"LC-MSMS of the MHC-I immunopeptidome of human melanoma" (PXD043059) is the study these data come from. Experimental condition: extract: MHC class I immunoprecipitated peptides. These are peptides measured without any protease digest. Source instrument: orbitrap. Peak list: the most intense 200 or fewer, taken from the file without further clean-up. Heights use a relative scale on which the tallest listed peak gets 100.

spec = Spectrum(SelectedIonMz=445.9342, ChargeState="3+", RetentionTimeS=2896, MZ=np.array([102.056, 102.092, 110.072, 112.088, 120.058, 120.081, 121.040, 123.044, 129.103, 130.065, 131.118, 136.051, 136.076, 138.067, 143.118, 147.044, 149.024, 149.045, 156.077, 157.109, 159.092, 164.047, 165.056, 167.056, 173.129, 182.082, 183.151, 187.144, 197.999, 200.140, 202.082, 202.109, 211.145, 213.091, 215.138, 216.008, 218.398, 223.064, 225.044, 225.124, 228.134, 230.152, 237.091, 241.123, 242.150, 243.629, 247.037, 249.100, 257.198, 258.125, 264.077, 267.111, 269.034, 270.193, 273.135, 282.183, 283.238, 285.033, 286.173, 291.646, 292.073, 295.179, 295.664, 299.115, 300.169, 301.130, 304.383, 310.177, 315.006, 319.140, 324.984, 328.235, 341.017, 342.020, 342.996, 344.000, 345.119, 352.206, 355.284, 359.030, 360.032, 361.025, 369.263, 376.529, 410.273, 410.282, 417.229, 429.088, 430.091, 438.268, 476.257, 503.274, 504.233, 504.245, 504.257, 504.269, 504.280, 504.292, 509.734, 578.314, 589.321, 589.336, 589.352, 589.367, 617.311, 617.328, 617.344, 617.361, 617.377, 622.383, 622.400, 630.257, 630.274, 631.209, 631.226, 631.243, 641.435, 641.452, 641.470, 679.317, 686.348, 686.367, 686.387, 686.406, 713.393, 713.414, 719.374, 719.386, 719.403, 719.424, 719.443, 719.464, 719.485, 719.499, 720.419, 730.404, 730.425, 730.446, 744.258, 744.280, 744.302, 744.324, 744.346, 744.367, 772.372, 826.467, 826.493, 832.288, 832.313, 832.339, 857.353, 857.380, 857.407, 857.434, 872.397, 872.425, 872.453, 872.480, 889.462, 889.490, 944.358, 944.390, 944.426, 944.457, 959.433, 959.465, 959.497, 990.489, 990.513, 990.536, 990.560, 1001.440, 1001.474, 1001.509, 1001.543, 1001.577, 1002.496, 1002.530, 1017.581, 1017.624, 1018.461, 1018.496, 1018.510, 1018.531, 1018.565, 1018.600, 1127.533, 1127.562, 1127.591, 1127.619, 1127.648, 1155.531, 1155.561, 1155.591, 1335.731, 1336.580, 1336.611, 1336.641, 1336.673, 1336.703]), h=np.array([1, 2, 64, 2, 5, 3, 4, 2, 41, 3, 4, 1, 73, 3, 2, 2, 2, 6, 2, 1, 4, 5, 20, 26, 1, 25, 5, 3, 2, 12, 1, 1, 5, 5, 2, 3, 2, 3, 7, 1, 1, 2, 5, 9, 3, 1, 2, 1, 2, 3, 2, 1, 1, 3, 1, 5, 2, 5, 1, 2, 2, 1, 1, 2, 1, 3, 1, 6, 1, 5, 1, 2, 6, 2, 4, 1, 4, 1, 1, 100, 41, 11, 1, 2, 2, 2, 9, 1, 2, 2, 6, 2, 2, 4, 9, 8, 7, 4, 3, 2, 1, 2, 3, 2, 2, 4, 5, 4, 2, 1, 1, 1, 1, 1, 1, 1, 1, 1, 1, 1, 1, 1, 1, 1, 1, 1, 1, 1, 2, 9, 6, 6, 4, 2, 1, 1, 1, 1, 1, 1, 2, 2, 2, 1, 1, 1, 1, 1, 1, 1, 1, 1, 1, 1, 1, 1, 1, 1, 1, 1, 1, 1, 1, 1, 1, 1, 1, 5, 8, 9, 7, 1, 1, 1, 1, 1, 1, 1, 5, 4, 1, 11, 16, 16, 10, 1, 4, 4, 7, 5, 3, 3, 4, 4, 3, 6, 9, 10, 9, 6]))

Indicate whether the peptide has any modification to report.
Yes, it has oxidation on M3.

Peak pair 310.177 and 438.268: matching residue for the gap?
Here the gap is 128.091, a match for lysine (K) with its residue mass of 128.095.

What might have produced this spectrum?
RLM[Oxidation]SLPIAKKY
Assignment confidence: near certain
Next best: none in contention

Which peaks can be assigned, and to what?
182.082,y1
310.177,y2
438.268,y3
719.443,y6
270.193,b2
417.229,b3
504.257,b4
617.344,b5
243.629,b4-H2O^2
300.169,b5-H2O^2
589.352,a5
112.088,R-NH3 immonium
136.076,Y immonium

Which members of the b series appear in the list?
b2, b3, b4 and b5.